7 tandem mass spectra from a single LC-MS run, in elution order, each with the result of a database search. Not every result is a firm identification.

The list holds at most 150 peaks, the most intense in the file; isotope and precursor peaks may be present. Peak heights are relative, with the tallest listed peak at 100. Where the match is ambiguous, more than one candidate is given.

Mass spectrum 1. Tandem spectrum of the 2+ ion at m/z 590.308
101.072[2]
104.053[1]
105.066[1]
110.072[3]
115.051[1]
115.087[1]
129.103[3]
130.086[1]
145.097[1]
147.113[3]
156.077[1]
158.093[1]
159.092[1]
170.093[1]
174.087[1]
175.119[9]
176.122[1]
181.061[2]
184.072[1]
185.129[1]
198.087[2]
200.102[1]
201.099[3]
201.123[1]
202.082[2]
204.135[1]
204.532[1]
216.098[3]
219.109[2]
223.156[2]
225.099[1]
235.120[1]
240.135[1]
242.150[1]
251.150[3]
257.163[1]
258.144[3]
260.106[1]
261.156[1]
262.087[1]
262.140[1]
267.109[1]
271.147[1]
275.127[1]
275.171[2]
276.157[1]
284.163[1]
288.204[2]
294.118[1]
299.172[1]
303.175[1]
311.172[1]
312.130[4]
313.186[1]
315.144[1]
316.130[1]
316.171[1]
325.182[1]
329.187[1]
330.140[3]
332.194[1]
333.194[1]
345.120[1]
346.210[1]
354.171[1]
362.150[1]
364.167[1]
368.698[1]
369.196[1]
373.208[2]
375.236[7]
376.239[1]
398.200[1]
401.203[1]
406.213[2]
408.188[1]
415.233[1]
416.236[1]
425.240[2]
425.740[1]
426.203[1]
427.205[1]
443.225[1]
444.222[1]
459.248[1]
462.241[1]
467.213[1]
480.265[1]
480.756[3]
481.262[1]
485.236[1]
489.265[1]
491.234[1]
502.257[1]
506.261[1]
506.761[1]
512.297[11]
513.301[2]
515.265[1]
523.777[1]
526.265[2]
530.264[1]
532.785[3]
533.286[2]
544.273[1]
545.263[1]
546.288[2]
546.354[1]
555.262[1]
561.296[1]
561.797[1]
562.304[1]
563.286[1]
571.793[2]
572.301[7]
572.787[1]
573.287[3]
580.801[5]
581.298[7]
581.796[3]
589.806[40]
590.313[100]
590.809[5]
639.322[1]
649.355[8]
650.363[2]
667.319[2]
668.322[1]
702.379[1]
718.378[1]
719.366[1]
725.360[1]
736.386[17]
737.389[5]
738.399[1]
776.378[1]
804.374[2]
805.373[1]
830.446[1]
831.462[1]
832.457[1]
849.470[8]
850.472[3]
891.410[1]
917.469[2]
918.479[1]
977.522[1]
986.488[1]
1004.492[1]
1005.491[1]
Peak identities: 101.072 -> Q immonium | 110.072 -> H immonium | 115.051 -> b2 | 158.093 -> y1-NH3 | 174.087 -> a3 | 175.119 -> y1 | 176.122 -> y1 M+1 | 184.072 -> b3-H2O | 198.087 -> int SQ-H2O | 201.123 -> int LS | 202.082 -> b3 | 216.098 -> int SQ | 225.099 -> int SH | 242.150 -> int QL | 275.127 -> int HH | 288.204 -> y2 | 312.130 -> b4-H2O | 325.182 -> y5++ | 330.140 -> b4 | 368.698 -> y6++ | 369.196 -> y6++ M+1 | 375.236 -> y3 | 376.239 -> y3 M+1 | 415.233 -> a5 | 416.236 -> a5 M+1 | 425.240 -> y7++ | 425.740 -> y7++ M+1 | 426.203 -> b5-NH3 | 427.205 -> b5-NH3 M+1 | 443.225 -> b5 | 480.265 -> y8-H2O++ | 480.756 -> y8-NH3++ | 481.262 -> y8-NH3++ M+1 | 489.265 -> y8++ | 512.297 -> y4 | 513.301 -> y4 M+1 | 523.777 -> y9-H2O++ | 530.264 -> b6 | 532.785 -> y9++ | 533.286 -> y9++ M+1 | 561.296 -> y10++ | 561.797 -> y10++ M+1 | 580.801 -> precursor-H2O++ | 581.298 -> precursor-NH3++ | 581.796 -> precursor-NH3++ M+1 | 589.806 -> precursor++ | 590.313 -> precursor++ M+1 | 639.322 -> a7 | 649.355 -> y5 | 650.363 -> y5 M+1 | 667.319 -> b7 | 668.322 -> b7 M+1 | 718.378 -> y6-H2O | 719.366 -> y6-NH3 | 736.386 -> y6 | 737.389 -> y6 M+1 | 738.399 -> y6 M+2 | 776.378 -> a8 | 804.374 -> b8 | 805.373 -> b8 M+1 | 831.462 -> y7-H2O | 849.470 -> y7 | 850.472 -> y7 M+1 | 891.410 -> b9 | 977.522 -> y8 | 986.488 -> b10-H2O | 1004.492 -> b10 | 1005.491 -> b10 M+1
Peptide candidates:
1) GGSQLSHHSLR with an M+1 precursor - 99%
Explained intensity: 75% | Bonds covered: 10 of 10 | From protein: Isoform 11 of Sorbin and SH3 domain-containing protein 1 (SORBS1, Q9BX66-11) | Measured neutral mass: 1178.601 Da (M+1 peak)

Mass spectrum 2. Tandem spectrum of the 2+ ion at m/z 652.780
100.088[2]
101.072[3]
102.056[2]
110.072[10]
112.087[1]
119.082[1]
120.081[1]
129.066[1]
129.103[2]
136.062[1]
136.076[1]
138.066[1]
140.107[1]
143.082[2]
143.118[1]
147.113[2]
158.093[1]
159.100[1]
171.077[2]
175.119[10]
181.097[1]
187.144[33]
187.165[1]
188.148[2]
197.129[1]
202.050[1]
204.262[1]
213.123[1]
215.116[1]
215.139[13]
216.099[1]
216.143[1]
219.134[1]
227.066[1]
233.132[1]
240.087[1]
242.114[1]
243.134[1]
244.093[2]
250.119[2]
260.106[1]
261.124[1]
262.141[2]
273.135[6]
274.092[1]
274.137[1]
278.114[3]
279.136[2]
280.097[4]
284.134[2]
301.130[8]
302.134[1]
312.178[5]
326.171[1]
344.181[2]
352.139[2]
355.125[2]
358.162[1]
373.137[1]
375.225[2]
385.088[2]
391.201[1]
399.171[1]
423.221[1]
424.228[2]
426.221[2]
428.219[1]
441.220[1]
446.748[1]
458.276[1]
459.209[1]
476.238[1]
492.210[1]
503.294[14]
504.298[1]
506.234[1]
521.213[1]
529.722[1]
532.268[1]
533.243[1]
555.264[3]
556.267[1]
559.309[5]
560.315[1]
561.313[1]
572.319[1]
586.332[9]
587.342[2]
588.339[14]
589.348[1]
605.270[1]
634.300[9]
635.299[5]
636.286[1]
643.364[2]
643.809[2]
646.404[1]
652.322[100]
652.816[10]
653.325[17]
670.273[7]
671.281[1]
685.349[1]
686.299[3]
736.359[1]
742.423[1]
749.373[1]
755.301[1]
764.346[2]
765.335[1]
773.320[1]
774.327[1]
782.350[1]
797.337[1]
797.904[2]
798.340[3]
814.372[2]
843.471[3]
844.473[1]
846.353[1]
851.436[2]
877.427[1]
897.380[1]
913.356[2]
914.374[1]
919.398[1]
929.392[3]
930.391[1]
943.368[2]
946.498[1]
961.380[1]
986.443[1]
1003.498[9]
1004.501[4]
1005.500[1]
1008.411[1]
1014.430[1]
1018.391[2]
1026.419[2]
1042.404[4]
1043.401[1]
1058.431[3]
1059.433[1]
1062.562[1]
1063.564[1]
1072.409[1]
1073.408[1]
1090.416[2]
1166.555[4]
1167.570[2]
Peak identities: 101.072 -> Q immonium | 102.056 -> E immonium | 110.072 -> H immonium | 112.087 -> R-NH3 immonium | 158.093 -> y1-NH3 | 175.119 -> y1 | 187.144 -> a2 | 188.148 -> a2 M+1 | 197.129 -> b2-H2O | 215.139 -> b2 | 216.143 -> b2 M+1 | 312.178 -> y2 | 326.171 -> b3-H2O | 344.181 -> b3 | 355.125 -> int EDQ-H2O | 358.162 -> int LED | 373.137 -> int EDQ | 441.220 -> y3 | 459.209 -> b4 | 555.264 -> y4 | 556.267 -> y4 M+1 | 846.353 -> y6 | 943.368 -> y7-H2O | 961.380 -> y7 | 1072.409 -> y8-H2O | 1073.408 -> y8-H2O M+1 | 1090.416 -> y8
Peptide candidates:
1) TLEDQM(diox)NEHR - 70%
2) anything else - 30%
Measured neutral mass: 1303.545 Da

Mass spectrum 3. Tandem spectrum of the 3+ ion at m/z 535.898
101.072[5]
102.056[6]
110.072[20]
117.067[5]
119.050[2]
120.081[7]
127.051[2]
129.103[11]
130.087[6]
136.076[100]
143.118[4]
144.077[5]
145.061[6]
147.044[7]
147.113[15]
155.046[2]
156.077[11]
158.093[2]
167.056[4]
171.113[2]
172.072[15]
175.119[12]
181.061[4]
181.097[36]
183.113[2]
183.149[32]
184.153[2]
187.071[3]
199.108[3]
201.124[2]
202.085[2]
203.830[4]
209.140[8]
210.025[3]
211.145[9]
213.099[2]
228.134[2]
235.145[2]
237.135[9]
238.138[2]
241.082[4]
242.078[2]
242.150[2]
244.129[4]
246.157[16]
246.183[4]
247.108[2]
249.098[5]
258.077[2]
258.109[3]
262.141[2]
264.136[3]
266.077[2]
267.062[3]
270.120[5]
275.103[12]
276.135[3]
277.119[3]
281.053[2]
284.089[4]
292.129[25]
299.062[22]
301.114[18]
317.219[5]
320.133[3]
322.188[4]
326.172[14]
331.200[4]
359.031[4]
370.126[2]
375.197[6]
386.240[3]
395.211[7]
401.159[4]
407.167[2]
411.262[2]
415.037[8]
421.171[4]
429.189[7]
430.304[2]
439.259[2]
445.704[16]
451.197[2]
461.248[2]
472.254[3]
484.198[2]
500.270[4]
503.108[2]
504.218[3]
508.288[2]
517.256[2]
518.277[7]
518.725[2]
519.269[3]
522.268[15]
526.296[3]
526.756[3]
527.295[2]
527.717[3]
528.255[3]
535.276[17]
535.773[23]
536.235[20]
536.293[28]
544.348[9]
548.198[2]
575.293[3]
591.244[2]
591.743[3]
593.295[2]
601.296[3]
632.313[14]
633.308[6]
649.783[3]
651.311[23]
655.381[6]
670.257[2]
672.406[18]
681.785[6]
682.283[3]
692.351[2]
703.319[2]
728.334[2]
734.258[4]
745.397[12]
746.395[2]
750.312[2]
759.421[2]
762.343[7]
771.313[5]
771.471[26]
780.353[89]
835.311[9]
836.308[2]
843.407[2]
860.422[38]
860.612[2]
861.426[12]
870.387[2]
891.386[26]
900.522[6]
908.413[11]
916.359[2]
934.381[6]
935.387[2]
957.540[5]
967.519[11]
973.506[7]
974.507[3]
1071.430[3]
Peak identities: 101.072 -> Q immonium | 102.056 -> E immonium | 110.072 -> H immonium | 117.067 -> a2 | 127.051 -> b2-H2O | 136.076 -> Y immonium | 145.061 -> b2 | 156.077 -> y1 | 213.099 -> y2 | 244.129 -> b3 | 270.120 -> y3 | 401.159 -> y4 | 484.198 -> y5-CH4SO | 548.198 -> y5 | 591.244 -> y11-H2O++ | 591.743 -> y11-NH3++ | 649.783 -> y12-CH4SO++ | 681.785 -> y12++ | 682.283 -> y12++ M+1 | 734.258 -> y7 | 771.313 -> y8-CH4SO | 835.311 -> y8 | 836.308 -> y8 M+1 | 916.359 -> y9-H2O | 934.381 -> y9 | 935.387 -> y9 M+1 | 1071.430 -> y10
Peptide candidates:
1) SGVYQHVTGEM(ox)MGGH - 90%
Explained intensity: 19% | Bonds covered: 11 of 14 | From protein: Cathepsin B (CTSB, P07858) | Measured neutral mass: 1604.672 Da | Peptide ends: one end was not made by the enzyme

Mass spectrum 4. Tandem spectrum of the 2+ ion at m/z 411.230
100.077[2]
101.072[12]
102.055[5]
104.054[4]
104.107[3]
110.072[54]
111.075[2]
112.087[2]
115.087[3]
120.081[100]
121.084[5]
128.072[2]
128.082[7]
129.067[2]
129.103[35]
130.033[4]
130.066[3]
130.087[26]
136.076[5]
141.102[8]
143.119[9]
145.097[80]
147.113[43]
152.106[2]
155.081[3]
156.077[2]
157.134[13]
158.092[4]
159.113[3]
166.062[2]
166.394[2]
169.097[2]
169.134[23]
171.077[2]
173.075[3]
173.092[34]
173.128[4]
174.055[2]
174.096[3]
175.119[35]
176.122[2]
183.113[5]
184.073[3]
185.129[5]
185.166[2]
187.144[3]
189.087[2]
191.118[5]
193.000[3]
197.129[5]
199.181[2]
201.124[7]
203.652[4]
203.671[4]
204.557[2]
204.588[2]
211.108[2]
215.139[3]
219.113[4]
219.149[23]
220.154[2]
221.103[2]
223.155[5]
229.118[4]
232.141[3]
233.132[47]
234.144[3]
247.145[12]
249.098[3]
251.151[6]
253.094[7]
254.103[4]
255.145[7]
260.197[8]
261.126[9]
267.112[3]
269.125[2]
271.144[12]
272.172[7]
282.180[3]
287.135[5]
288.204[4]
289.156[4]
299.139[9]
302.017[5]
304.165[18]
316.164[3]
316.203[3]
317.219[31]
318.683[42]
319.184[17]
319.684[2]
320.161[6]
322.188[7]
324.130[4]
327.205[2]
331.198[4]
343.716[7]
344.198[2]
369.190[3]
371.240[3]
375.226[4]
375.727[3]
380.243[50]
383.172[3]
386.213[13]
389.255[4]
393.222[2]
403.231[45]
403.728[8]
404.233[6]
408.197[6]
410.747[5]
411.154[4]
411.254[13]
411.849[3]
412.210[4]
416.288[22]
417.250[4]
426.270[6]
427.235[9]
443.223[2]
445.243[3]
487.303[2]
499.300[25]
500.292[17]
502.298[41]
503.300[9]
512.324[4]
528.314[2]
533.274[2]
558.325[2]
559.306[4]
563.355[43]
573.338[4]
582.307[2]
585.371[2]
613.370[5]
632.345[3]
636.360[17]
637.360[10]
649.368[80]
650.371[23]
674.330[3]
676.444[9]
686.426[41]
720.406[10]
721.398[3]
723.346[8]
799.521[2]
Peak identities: 102.055 -> E immonium | 112.087 -> R-NH3 immonium | 120.081 -> F immonium | 121.084 -> F immonium M+1 | 145.097 -> a2 | 155.081 -> b2-H2O | 158.092 -> y1-NH3 | 173.092 -> b2 | 174.096 -> b2 M+1 | 175.119 -> y1 | 176.122 -> y1 M+1 | 287.135 -> y2-NH3 | 304.165 -> y2 | 320.161 -> b3 | 403.231 -> y3 | 404.233 -> y3 M+1 | 417.250 -> int AFVV | 500.292 -> b5-H2O | 502.298 -> y4 | 503.300 -> y4 M+1 | 632.345 -> y5-NH3 | 649.368 -> y5 | 650.371 -> y5 M+1 | 720.406 -> y6
Peptide candidates:
1) TAFVVER - 99%
Explained intensity: 34% | Bonds covered: 6 of 6 | From protein: Very long-chain specific acyl-CoA dehydrogenase, mitochondrial (ACADVL, P49748) | Measured neutral mass: 820.445 Da | Peptide ends: one end was not made by the enzyme

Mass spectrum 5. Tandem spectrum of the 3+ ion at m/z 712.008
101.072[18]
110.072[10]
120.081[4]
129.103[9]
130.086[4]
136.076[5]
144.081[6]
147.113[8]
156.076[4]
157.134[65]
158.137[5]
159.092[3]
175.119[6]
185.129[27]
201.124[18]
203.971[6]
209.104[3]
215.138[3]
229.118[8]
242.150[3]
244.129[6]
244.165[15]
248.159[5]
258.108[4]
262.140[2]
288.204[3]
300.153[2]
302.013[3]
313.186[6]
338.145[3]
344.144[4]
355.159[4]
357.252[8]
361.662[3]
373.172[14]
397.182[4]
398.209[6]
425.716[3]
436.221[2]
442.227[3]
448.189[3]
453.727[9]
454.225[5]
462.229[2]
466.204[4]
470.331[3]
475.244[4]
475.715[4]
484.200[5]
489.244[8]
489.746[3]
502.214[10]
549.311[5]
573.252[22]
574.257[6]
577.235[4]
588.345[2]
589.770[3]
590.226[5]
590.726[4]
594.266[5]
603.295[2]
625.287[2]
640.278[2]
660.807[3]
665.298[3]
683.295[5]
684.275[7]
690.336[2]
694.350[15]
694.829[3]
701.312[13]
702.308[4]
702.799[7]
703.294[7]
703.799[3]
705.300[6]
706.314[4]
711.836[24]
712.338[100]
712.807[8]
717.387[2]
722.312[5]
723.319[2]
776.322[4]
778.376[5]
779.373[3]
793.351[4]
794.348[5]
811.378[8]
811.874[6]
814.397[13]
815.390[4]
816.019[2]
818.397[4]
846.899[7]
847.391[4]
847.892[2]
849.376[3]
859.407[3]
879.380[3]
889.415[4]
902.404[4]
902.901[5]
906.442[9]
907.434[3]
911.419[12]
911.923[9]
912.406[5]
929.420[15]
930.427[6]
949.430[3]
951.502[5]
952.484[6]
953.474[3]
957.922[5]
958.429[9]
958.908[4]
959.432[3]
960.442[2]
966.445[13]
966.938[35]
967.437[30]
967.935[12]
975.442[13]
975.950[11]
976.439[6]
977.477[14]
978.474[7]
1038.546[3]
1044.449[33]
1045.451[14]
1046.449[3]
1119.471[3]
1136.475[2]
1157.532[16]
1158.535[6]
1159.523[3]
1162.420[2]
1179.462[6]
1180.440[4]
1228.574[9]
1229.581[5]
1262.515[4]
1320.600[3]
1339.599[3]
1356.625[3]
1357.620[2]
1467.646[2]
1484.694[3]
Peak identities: 101.072 -> Q immonium | 110.072 -> H immonium | 129.103 -> y1-H2O | 130.086 -> y1-NH3 | 147.113 -> y1 | 157.134 -> a2 | 158.137 -> a2 M+1 | 185.129 -> b2 | 201.124 -> int LD-CO | 209.104 -> int AH | 229.118 -> int LD | 242.150 -> int LQ | 244.129 -> y2 | 258.108 -> int QE | 300.153 -> int ALD | 313.186 -> b3 | 338.145 -> int EAH | 344.144 -> int LDD | 355.159 -> y3-H2O | 373.172 -> y3 | 442.227 -> b4 | 453.727 -> b8++ | 454.225 -> b8++ M+1 | 466.204 -> int QEAH | 484.200 -> y4-H2O | 489.244 -> b9++ | 489.746 -> b9++ M+1 | 502.214 -> y4 | 573.252 -> y5 | 574.257 -> y5 M+1 | 603.295 -> b11++ | 660.807 -> b12++ | 683.295 -> y6-H2O | 684.275 -> y6-NH3 | 701.312 -> y6 | 778.376 -> b7 | 779.373 -> b7 M+1 | 811.378 -> y14++ | 811.874 -> y14++ M+1 | 814.397 -> y7 | 846.899 -> y15++ | 889.415 -> b8-NH3 | 902.404 -> y16-H2O++ | 902.901 -> y16-H2O++ M+1 | 906.442 -> b8 | 911.419 -> y16++ | 911.923 -> y16++ M+1 | 912.406 -> y8-NH3 | 929.420 -> y8 | 930.427 -> y8 M+1 | 966.445 -> y17-H2O++ | 966.938 -> y17-NH3++ | 967.437 -> y17-NH3++ M+1 | 967.935 -> y17-NH3++ M+2 | 975.442 -> y17++ | 975.950 -> y17++ M+1 | 977.477 -> b9 | 978.474 -> b9 M+1 | 1044.449 -> y9 | 1045.451 -> y9 M+1 | 1046.449 -> y9 M+2 | 1157.532 -> y10 | 1158.535 -> y10 M+1 | 1228.574 -> y11 | 1229.581 -> y11 M+1 | 1320.600 -> b12 | 1339.599 -> y12-NH3 | 1356.625 -> y12 | 1357.620 -> y12 M+1 | 1467.646 -> y13-NH3 | 1484.694 -> y13
Peptide candidates:
1) ALQEAHQQALDDLQAEED(-h2o)K - 80%
2) ALQEAHQQALDDLQAEE(-h2o)DK - 10%
These differ only in where the modification sits.
Measured neutral mass: 2133.002 Da

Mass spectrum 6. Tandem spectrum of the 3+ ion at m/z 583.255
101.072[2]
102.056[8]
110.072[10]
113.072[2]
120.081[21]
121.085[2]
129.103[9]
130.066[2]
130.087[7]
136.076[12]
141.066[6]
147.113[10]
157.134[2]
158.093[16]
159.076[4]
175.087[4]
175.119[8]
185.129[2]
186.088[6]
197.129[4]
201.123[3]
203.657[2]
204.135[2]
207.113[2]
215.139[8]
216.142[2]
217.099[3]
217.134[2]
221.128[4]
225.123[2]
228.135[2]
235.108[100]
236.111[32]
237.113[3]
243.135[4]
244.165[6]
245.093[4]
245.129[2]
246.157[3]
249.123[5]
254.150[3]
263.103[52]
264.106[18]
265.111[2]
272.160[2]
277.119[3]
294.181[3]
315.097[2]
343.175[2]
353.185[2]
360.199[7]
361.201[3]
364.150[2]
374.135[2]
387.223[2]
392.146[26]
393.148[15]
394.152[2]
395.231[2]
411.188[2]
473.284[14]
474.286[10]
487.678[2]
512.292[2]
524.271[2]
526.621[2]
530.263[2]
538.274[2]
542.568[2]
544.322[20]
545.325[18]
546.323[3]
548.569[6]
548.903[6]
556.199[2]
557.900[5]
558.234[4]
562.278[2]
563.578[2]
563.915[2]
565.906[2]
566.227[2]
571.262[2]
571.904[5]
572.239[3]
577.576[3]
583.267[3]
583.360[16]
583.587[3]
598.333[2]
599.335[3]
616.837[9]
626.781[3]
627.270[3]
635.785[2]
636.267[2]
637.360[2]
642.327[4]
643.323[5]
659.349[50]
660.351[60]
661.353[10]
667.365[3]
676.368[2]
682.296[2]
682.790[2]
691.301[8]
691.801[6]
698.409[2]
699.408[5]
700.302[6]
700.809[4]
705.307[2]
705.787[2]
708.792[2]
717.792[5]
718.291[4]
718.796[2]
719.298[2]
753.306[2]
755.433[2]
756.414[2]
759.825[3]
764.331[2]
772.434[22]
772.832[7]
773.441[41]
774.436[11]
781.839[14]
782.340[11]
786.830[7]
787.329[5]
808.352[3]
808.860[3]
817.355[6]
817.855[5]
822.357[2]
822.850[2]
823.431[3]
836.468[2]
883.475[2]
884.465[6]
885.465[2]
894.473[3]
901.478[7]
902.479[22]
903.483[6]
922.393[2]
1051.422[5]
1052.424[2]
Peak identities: 102.056 -> E immonium | 110.072 -> H immonium | 120.081 -> F immonium | 121.085 -> F immonium M+1 | 129.103 -> y1-H2O | 130.087 -> y1-NH3 | 136.076 -> Y immonium | 147.113 -> y1 | 158.093 -> a2 | 186.088 -> b2 | 294.181 -> y2 | 395.231 -> y3 | 524.271 -> y4 | 556.199 -> b9++ | 571.262 -> y9++ | 577.576 -> precursor-NH3+++ | 626.781 -> y10-H2O++ | 627.270 -> y10-NH3++ | 635.785 -> y10++ | 637.360 -> y5 | 691.301 -> y11-H2O++ | 691.801 -> y11-H2O++ M+1 | 700.302 -> y11++ | 700.809 -> y11++ M+1 | 756.414 -> y6-H2O | 772.832 -> y12-H2O++ | 781.839 -> y12++ | 782.340 -> y12++ M+1 | 808.352 -> y13-H2O++ | 808.860 -> y13-H2O++ M+1 | 817.355 -> y13++ | 817.855 -> y13++ M+1
Peptide candidates:
1) NAYEESLEHLETFK and a calcium ion in place of two protons (+37.947 Da), position not fixed by the fragments - 75%
2) anything else - 25%
Measured neutral mass: 1746.743 Da

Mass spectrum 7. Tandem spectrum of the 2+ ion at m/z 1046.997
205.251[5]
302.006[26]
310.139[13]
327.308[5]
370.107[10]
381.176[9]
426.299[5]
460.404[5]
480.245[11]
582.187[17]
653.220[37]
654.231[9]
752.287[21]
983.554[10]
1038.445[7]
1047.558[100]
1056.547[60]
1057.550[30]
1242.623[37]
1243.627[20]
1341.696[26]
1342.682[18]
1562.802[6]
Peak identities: 310.139 -> int PPD | 370.107 -> b3 | 381.176 -> int PPDA | 480.245 -> int PPDAV | 582.187 -> b5 | 653.220 -> b6 | 752.287 -> b7 | 1056.547 -> y9 | 1057.550 -> y9 M+1 | 1242.623 -> y10 | 1243.627 -> y10 M+1 | 1341.696 -> y11
Peptide candidates:
1) C(pyrocam)EPPDAVVWPQNVEQVSR - 40%
2) anything else - 60%
Measured neutral mass: 2091.979 Da

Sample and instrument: In terms of species, the sample is from Homo sapiens. Conditions of this sample: run type: pooled QC; method: Q Exactive HF-X, label-free data-dependent acquisition, unfractionated. Protein digestion was performed with trypsin. Tandem mass spectra were obtained by HCD.